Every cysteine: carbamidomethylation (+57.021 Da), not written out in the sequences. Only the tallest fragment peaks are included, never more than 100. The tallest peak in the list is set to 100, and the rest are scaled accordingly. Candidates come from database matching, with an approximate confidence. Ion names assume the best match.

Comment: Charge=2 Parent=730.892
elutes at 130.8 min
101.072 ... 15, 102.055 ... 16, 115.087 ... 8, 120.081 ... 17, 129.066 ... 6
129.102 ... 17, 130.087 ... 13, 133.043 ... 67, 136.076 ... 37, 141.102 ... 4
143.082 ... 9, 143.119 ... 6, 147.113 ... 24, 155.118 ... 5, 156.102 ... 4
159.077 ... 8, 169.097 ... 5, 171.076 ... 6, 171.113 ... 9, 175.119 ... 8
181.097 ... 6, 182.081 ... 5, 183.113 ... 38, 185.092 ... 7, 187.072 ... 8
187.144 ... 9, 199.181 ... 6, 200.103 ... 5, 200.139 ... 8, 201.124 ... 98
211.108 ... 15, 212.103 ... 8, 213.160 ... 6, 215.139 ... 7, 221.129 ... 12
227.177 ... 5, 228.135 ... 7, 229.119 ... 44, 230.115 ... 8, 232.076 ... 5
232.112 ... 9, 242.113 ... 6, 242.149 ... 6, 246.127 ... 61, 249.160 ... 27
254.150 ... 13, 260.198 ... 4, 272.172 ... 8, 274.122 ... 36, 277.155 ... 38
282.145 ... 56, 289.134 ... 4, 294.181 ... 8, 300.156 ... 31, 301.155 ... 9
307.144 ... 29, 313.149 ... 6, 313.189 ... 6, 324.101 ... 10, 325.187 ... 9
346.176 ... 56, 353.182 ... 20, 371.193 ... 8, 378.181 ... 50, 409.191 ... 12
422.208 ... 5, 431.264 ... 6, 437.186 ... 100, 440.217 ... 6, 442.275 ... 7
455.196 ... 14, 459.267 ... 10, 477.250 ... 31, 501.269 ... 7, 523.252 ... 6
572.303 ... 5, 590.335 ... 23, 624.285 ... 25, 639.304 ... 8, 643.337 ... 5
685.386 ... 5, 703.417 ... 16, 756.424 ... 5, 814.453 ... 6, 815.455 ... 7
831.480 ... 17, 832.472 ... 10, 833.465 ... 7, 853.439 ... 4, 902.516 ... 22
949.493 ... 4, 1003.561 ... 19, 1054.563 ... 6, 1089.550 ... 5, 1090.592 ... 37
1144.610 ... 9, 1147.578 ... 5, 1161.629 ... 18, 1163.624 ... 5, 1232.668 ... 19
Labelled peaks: 147.113 y1; 307.144 y2; 378.181 y3; 477.250 y4; 590.335 y5; 703.417 y6; 831.480 y7; 902.516 y8; 1003.561 y9; 1090.592 y10; 1161.629 y11; 1232.668 y12; 229.119 b2; 300.156 b3; 371.193 b4; 129.102 y1-H2O; 130.087 y1-NH3; 289.134 y2-H2O; 814.453 y7-NH3; 1144.610 y11-NH3; 211.108 b2-H2O; 282.145 b3-H2O; 353.182 b4-H2O; 440.217 b5-H2O; 853.439 b9-H2O; 102.055 a1; 201.124 a2; 212.103 internal AAS-H2O; 230.115 internal AAS; 242.149 internal VAA; 313.189 internal AQL; 101.072 imm(Q); 133.043 imm(C(cam))
Likeliest peptide: Q(deam)VAASTAQLLVACK (confidence 99%)
Mods: deamidation on Q1 | Formula: C62H109N17O21S | Explained intensity: 48% | Neutral mass: 1459.769 Da | Residues whose order the peaks leave open: Q1-V2

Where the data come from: Sample origin: Homo sapiens. The sample: material: cells; extract: HLA class I bound peptides (immunoprecipitation); fraction: SCX fraction 1. Fragmentation technique: HCD.